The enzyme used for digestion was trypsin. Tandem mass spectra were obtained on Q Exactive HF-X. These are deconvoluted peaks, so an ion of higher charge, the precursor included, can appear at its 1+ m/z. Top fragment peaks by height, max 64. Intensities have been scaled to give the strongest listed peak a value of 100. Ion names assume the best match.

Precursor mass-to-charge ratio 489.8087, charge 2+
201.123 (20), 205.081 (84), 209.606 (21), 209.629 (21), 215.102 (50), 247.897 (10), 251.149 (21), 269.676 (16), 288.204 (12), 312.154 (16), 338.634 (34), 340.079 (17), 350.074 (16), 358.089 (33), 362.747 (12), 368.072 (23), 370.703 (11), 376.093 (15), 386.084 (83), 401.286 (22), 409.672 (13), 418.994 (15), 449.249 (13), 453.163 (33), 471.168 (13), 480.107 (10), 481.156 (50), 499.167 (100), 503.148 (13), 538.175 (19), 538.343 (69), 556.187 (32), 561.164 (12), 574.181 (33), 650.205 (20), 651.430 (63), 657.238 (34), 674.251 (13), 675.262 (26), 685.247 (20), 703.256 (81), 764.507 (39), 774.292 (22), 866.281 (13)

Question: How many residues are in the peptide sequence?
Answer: Length: 8 residues.

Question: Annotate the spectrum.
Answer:
288.204 → y2 +IR
401.286 → y3 +I
538.343 → y4 +H
269.676 → y4^2+
651.430 → y5 +L
764.507 → y6 +I
215.102 → b2 +DV

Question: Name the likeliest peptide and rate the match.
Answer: DVILHIIR 99%

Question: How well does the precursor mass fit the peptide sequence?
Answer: Error in ppm: +0.7 (calculated m/z 489.8084).